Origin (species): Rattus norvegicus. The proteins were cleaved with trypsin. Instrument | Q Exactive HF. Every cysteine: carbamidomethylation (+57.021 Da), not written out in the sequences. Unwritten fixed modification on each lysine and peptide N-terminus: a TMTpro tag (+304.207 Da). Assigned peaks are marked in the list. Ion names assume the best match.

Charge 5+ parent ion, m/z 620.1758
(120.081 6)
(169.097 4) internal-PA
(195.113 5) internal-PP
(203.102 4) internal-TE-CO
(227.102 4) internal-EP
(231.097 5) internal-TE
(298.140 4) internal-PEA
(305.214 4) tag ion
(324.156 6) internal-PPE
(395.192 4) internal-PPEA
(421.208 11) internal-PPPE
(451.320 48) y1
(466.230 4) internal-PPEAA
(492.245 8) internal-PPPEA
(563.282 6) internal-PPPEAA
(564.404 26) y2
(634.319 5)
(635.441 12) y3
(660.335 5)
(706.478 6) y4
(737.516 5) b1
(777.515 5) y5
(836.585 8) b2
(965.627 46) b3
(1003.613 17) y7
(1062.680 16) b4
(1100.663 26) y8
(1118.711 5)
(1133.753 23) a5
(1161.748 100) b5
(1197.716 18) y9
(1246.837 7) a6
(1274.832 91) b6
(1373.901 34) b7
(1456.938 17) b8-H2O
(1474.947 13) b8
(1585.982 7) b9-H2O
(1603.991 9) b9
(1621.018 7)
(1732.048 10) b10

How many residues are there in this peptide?
The peptide has 21 residues.

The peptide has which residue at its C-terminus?
The residue is lysine (K).

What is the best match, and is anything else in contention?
{"KVEPVLVTEQPAPPPEAAALK": "secure, 99%"}

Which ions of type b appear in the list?
b1, b2, b3, b4, b5, b6, b7, b8, b9 and b10.

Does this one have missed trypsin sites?
1: after K1.

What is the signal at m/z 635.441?
The peak at m/z 635.441 is y3: the last 3 residues (ALK), charge 1+.

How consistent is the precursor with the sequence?
The computed m/z is 620.1756; the error is therefore +0.3 ppm.